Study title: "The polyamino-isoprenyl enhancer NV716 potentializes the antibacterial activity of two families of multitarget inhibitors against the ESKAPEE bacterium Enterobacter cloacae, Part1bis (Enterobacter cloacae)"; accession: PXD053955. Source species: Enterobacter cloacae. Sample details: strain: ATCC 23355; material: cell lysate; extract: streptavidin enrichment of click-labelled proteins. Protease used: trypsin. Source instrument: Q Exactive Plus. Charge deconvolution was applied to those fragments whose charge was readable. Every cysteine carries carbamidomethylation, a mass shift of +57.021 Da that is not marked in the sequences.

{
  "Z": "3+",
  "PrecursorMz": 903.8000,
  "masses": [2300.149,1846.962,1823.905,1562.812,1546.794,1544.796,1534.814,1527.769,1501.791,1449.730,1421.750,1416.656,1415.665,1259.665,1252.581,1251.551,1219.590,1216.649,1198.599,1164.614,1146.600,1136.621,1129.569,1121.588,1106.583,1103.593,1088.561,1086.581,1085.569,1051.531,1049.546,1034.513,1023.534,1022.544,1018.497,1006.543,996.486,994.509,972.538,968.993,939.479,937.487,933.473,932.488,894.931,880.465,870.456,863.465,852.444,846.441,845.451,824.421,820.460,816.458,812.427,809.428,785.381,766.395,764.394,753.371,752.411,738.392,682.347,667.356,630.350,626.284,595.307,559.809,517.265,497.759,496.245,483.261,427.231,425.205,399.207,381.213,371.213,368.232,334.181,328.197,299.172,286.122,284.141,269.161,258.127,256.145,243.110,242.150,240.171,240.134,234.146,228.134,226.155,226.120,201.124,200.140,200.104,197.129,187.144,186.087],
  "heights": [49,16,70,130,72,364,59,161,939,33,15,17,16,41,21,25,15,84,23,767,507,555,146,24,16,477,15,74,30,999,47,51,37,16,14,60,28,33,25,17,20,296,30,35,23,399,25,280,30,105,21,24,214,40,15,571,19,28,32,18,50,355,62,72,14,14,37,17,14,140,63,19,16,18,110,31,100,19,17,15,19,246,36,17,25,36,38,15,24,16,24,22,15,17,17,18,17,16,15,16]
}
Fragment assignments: nothing assigned
Possible identities: unidentified
Measured neutral mass: 2708.378 Da